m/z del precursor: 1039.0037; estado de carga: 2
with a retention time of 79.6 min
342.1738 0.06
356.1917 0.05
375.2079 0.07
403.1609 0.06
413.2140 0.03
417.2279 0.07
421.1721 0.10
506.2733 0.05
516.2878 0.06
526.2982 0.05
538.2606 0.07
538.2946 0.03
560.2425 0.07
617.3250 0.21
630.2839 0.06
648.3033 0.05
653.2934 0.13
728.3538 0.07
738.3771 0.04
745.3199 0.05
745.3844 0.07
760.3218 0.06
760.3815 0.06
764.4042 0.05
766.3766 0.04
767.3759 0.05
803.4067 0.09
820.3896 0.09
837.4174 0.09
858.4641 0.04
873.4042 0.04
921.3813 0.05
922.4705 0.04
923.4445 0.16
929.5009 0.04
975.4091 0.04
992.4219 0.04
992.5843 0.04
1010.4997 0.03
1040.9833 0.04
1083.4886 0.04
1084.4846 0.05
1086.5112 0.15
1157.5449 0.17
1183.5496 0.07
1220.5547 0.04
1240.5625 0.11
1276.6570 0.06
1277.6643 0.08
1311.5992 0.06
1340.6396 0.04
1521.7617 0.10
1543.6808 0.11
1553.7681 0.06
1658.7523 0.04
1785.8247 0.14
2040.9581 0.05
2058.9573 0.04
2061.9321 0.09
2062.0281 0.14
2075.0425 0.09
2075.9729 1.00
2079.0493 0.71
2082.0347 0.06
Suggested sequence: NFLYDIAGC[Propionamide]SGTFTVQNR [0.99]
PTMs: propionamide on C9; Molecular formula: C91H137N25O29S; Calculated monoisotopic mass: 2075.9735 Da; Mass error: +9.3 ppm; Share of listed intensity explained: 22%; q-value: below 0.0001; Source protein: GMP synthase [glutamine-hydrolyzing] (GMPS, P49915); Protein's organism: Homo sapiens; Measured neutral mass: 2075.993 Da
Assignments: 617.3250 (y5), 653.2934 (b5), 1240.5625 (y11), 1543.6808 (b14-H2O), 820.3896 (b7-NH3), 837.4174 (b7), 417.2279 (y3), 375.2079 (b3), 538.2606 (b4), 1183.5496 (y10), 1311.5992 (y12), 342.1738 (int(VQN)), 516.2878 (y4), 764.4042 (y6), 766.3766 (b6), 922.4705 (y8), 738.3771 (a6)

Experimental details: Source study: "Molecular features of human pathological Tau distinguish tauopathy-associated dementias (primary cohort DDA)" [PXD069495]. Organism of origin: Homo sapiens. Conditions of this sample: material: cerebral cortex; clinical group: chronic traumatic encephalopathy; extract: sarkosyl-insoluble fraction. Proteins were digested with trypsin. The instrument used was timsTOF Pro.